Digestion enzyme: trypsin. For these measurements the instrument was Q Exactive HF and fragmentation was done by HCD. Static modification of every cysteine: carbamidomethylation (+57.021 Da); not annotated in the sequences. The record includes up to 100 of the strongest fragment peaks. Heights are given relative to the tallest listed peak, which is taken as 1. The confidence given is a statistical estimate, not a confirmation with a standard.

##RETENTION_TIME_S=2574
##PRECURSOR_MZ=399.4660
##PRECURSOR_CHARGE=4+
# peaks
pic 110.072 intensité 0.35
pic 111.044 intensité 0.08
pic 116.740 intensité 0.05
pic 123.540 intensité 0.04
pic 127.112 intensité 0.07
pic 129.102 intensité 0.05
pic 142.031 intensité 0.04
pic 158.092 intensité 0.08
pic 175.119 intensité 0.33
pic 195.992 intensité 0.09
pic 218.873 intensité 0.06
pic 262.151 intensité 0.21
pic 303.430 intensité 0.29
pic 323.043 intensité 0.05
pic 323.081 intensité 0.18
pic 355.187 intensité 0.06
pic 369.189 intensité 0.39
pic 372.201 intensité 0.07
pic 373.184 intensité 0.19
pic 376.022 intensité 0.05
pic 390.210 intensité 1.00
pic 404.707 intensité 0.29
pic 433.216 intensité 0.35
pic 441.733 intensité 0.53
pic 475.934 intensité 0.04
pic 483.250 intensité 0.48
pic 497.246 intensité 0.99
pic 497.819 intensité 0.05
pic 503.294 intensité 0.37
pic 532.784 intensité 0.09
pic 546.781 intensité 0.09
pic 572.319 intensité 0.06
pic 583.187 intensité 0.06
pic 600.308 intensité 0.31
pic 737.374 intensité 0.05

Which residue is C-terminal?
That is arginine (R).

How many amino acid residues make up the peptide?
It has 15 residues.

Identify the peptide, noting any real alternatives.
1. RADGTVHAGQVLQSR [0.99]

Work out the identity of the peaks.
* 175.12 = y1
* 262.15 = y2
* 390.21 = y3
* 503.29 = y4
* 600.31 = b6
* 737.37 = b7
* 369.19 = b7²⁺
* 404.71 = b8²⁺
* 433.22 = b9²⁺
* 497.25 = b10²⁺
* 546.78 = b11²⁺
* 158.09 = y1-NH3
* 372.20 = y3-H2O
* 373.18 = y3-NH3
* 572.32 = a6
* 110.07 = immonium H

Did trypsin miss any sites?
Count: 1. Location: after R1.